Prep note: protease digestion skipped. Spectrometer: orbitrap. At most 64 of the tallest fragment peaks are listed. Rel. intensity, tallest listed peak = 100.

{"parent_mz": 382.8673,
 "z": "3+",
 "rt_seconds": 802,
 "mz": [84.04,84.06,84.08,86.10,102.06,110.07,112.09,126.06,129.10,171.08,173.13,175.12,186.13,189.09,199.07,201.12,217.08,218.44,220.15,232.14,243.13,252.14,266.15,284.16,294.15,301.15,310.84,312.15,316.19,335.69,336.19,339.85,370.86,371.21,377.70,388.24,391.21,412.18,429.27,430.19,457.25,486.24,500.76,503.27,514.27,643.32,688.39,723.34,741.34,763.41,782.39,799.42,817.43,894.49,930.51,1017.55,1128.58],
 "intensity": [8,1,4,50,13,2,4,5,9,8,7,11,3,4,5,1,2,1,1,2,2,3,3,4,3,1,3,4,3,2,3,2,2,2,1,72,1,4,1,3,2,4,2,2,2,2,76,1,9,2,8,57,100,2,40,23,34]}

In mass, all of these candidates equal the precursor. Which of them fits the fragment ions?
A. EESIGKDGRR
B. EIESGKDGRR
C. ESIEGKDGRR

C, sequence ESIEGKDGRR.

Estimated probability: 99%
Peaks accounted for:
y1	175.12
y3	388.24
y4	503.27
y4++	252.14
y5++	316.19
y6	688.39
y7	817.43
y8	930.51
y8+++	310.84
y9	1017.55
y9+++	339.85
b2	217.08
y3-NH3	371.21
y4-NH3	486.24
y4-H2O++	243.13
y6-H2O++	335.69
y6-NH3++	336.19
y7-H2O	799.42
y8-NH3++	457.25
y9-NH3++	500.76
b2-H2O	199.07
b3-H2O	312.15
b7-H2O	741.34
a1	102.06
a2	189.09
internal-SI-CO	173.13
internal-GK	186.13
internal-SI	201.12
internal-GKD	301.15
internal-EGKD	430.19
immonium E-H2O	84.04
immonium K-NH3	84.08
immonium L/I	86.10
immonium R-NH3	112.09